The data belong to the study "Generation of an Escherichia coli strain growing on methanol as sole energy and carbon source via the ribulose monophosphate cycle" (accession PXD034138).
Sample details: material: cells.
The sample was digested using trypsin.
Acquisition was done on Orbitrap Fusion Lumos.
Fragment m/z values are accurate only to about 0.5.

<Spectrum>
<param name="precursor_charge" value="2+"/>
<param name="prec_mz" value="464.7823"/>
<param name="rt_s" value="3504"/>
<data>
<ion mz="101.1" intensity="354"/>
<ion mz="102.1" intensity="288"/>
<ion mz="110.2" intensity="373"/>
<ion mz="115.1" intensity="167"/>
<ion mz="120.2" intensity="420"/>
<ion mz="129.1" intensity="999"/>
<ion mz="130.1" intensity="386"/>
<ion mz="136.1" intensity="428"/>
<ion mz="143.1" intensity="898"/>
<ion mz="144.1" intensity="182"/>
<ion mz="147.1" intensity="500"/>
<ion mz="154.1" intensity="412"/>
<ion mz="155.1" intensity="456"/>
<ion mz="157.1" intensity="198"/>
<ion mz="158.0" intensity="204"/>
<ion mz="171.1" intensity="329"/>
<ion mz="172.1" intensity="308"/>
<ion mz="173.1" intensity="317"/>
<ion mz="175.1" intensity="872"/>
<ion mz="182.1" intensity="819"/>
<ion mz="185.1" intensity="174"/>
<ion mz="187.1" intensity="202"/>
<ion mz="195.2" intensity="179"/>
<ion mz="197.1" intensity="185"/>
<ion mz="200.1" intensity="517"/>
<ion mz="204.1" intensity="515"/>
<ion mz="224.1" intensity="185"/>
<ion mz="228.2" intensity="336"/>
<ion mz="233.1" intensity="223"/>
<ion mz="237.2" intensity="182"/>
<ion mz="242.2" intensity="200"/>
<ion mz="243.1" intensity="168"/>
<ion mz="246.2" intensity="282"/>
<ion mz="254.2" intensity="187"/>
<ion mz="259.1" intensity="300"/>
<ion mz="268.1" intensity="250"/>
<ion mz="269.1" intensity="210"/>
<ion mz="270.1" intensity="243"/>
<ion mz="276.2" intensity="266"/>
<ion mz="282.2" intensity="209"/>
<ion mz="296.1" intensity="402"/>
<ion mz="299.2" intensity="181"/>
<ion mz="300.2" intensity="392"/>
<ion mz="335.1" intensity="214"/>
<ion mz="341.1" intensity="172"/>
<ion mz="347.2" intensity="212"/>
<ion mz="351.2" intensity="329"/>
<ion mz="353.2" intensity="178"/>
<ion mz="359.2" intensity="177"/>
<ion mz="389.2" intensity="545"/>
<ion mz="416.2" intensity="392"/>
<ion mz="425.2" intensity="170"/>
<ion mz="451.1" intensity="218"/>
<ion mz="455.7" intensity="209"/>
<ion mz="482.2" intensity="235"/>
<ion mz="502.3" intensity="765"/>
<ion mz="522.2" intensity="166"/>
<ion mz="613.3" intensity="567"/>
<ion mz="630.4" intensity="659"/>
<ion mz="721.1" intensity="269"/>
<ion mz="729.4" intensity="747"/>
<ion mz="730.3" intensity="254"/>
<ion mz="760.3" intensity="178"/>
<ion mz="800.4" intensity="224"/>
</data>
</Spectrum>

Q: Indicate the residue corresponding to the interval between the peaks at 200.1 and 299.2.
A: Observed difference: 99.1. Matching residue: valine (V). Residue mass: 99.1.

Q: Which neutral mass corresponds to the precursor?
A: In daltons, 927.550, from (m/z − 1.00728) × 2.

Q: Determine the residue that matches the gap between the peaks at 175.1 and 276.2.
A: That is a gap of 101.1, so it matches threonine (T) (residue mass 101.0).

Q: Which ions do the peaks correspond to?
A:
a1+: 101.1
y1-H2O+: 157.1
y1-NH3+: 158.0
y1+: 175.1
b2+: 200.1
y2-NH3+: 259.1
y2+: 276.2
b3-NH3+: 282.2
b3+: 299.2
y3+: 389.2
precursor-H2O++: 455.7
y4+: 502.3
y5+: 630.4
y6+: 729.4
y6+ M+1: 730.3
y7+: 800.4

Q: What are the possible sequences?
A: QAVQLLTR
Chance of being right: 0.99
Lower-ranked matches: none found

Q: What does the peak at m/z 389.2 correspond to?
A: The ion y3+ gives the peak at m/z 389.2; it corresponds to the last 3 residues (LTR), charge 1+.